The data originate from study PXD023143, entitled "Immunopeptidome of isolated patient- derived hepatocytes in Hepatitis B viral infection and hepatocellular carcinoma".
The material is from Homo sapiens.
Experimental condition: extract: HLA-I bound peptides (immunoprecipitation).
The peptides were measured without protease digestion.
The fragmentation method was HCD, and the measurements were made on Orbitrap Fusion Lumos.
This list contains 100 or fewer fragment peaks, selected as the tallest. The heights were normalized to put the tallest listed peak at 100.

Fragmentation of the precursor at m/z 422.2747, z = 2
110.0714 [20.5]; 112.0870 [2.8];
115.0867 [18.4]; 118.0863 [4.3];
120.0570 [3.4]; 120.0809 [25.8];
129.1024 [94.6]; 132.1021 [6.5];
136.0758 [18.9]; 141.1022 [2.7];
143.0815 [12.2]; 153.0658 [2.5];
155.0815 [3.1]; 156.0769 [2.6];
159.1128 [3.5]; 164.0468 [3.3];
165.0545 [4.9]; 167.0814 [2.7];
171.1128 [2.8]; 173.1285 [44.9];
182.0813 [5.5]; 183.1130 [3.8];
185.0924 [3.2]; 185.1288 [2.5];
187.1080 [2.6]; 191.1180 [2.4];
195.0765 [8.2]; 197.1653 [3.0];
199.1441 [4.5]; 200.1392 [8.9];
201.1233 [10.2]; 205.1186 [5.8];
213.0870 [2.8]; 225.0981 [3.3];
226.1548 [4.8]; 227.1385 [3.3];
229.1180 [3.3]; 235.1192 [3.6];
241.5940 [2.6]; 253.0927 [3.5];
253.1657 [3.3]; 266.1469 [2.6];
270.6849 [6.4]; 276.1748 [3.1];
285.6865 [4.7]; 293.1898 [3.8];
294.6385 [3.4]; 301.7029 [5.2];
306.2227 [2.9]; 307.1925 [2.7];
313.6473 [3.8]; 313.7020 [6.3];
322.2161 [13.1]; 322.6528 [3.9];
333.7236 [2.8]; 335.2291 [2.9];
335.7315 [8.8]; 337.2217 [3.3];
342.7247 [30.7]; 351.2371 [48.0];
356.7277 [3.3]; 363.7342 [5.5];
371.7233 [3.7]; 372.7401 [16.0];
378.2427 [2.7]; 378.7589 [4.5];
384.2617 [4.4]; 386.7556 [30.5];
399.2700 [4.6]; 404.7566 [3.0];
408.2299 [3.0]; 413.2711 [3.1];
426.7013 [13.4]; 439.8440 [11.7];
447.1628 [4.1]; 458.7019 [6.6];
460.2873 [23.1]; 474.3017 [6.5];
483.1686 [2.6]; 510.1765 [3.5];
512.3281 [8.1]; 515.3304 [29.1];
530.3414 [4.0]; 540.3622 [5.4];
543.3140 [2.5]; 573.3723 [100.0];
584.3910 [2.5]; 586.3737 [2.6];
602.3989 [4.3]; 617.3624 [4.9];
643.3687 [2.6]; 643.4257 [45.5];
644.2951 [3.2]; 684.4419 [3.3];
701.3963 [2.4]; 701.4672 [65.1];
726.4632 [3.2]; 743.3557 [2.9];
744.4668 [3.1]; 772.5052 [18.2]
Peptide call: AAKIRVSV (0.99)
Molecular formula: C37H70N12O10 | Precursor mass error: +1.3 ppm | Matched intensity: 40% | Cleavages seen: 7 of 7 | Observed mass: 842.535 Da | Stretches of unproven order: none
Peak identities: 118.0863: y1, 205.1186: y2, 460.2873: y4, 573.3723: y5, 701.4672: y6, 351.2371: y6++, 772.5052: y7, 386.7556: y7++, 143.0815: b2, 384.2617: b4, 540.3622: b5, 270.6849: b5++, 726.4632: b7, 363.7342: b7++, 187.1080: y2-H2O, 684.4419: y6-NH3, 342.7247: y6-NH3++, 378.2427: y7-NH3++, 253.1657: b3-H2O, 115.0867: a2, 413.2711: prec-H2O++, 112.0870: imm. R-NH3